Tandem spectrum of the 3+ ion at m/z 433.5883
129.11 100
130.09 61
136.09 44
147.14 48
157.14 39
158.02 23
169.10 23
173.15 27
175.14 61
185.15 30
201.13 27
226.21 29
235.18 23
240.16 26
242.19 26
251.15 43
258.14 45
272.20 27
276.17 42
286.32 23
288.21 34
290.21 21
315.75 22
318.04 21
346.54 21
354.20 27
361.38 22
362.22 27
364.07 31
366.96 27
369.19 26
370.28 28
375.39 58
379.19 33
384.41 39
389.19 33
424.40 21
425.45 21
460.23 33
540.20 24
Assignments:
147.14,y1
276.17,y2
389.19,y3
460.23,y4
242.19,b2
379.19,b3
290.21,b5++
364.07,b6++
129.11,y1-H2O
362.22,b3-NH3
Putative peptide: KLHISM[+15.9949]LALEK, 99%
PTMs: oxidation on M6 | Calculated mass: 1297.7428 Da | Matched intensity: 29% | Species: Mus musculus | Measured neutral mass: 1297.743 Da

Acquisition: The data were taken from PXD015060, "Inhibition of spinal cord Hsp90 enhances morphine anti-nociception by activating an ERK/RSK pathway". The sample under study is from Mus musculus. Recorded for this sample: material: spinal cord lysate; extract: SDS-PAGE gel slice, in-gel trypsin digest. Measured on Orbitrap Fusion Lumos. Fragment masses are of low resolution, good to about 0.5 m/z.